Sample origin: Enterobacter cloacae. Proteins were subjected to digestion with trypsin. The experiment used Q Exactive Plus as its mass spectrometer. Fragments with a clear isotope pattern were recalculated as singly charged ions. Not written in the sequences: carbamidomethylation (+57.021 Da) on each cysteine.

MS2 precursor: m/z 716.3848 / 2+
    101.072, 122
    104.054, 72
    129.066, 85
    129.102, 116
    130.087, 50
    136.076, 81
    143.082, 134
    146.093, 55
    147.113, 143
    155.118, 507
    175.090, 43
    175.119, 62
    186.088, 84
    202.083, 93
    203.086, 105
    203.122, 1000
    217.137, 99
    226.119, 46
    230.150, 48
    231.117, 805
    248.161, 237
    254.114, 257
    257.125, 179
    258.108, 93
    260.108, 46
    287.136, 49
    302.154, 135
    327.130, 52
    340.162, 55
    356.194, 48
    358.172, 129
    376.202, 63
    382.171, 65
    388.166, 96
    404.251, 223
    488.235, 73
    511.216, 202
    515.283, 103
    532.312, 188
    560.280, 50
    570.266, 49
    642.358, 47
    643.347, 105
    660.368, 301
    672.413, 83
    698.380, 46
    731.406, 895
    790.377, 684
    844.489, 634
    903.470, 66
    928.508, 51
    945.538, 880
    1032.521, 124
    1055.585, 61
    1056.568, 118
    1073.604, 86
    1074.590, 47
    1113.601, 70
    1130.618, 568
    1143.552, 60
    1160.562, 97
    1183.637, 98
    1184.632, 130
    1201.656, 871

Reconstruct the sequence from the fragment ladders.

Precursor m/z 716.3848, charge 2+, neutral mass 1430.755 Da.

y series read C-terminus first; origin at water plus a proton (19.018):
y1 147.113: +128.095 = K
y2 248.161: +101.048 = T
y(n) 404.251: +156.090 = a gap that may be R, or G + V (this step gives no order)
y(n) 532.312: +128.061 = Q
y(n) 660.368: +128.056 = Q
y(n) 731.406: +71.038 = A
y(n) 844.489: +113.083 = L/I
y(n) 945.538: +101.049 = T
y(n) 1073.604: +128.066 = Q
y(n) 1130.618: +57.014 = G
y(n) 1201.656: +71.038 = A
From: last y ion; to: whole peptide (MH+); difference: 230.11 = a gap that may be E + T, or M + V (this step gives no order)

The b series is read from the N-terminus and starts from a proton (1.007):
b2 231.117: +230.110 = a gap that may be E + T, or M + V (this step gives no order)
b3 302.154: +71.037 = A

Combined: (230.110 Da)AGQTLAQQ(156.090 Da)TK. These steps give only the mass of each gap. L is written for L/I.

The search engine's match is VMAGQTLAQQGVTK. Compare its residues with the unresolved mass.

230.110: VM, 230.109 by calculation
156.090: GV, 156.090 by calculation
Its calculated mass is 1430.755 Da, and the precursor gives 1430.755.

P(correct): 99%
Annotated peaks:
101.072,immonium Q
104.054,immonium M
129.066,int(AG)
129.102,y1-H2O
130.087,y1-NH3
147.113,y1
175.090,int(MA-CO)
186.088,int(GQ)
203.086,int(MA)
203.122,a2
230.150,y2-H2O
231.117,b2
248.161,y2
257.125,int(QQ)
260.108,int(MAG)
287.136,int(GQT)
302.154,b3
358.172,int(AGQT)
388.166,int(MAGQ)
404.251,y4
515.283,y5-NH3
532.312,y5
570.266,b6-H2O
642.358,y6-H2O
643.347,y6-NH3
660.368,y6
731.406,y7
844.489,y8
928.508,y9-NH3
945.538,y9
1055.585,y10-H2O
1056.568,y10-NH3
1073.604,y10
1113.601,y11-NH3
1130.618,y11
1183.637,y12-H2O
1184.632,y12-H2O isotope
1201.656,y12